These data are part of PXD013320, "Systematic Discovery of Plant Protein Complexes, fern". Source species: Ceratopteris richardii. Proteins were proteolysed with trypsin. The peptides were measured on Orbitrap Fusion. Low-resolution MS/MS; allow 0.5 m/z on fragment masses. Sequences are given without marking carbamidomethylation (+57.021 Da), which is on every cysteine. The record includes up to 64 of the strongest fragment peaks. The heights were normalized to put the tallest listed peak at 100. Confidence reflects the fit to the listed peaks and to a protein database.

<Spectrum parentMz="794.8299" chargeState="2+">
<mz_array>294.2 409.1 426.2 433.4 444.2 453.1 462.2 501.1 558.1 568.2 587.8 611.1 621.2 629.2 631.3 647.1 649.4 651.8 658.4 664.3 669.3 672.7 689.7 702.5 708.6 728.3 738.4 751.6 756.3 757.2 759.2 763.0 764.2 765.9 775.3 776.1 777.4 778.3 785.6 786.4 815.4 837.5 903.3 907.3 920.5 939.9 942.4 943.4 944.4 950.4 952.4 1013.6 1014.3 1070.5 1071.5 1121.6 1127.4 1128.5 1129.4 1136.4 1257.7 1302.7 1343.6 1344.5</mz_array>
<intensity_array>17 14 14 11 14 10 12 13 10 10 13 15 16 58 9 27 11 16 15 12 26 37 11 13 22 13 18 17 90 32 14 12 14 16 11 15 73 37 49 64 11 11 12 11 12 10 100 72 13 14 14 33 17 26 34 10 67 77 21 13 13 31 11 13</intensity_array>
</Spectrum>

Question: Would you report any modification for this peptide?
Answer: No, nothing to report.

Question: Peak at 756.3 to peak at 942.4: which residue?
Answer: Gap of 186.1 observed, consistent with residue mass 186.1 for tryptophan (W).

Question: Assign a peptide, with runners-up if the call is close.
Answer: SSASEGGAWSTDYDR
Confidence: 0.99

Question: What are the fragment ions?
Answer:
ion	m/z
b5-H2O+	444.2
y3+	453.1
b5+	462.2
b6-H2O+	501.1
y4+	568.2
b8-H2O+ or y11++	629.2
b8+	647.1
y5+	669.3
y12++	672.7
y14++	751.6
y6+	756.3
y6+ isotope	757.2
p-H2O++	785.6
b9-H2O+	815.4
y7+	942.4
y7+ isotope	943.4
y8+	1013.6
y9+	1070.5
y10+	1127.4
b12+	1136.4
y12+	1343.6

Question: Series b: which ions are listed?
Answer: b5, b8 and b12.

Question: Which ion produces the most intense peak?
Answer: m/z 942.4: y7+, the last 7 residues (WSTDYDR), charge 1+.

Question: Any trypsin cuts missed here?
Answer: None were missed.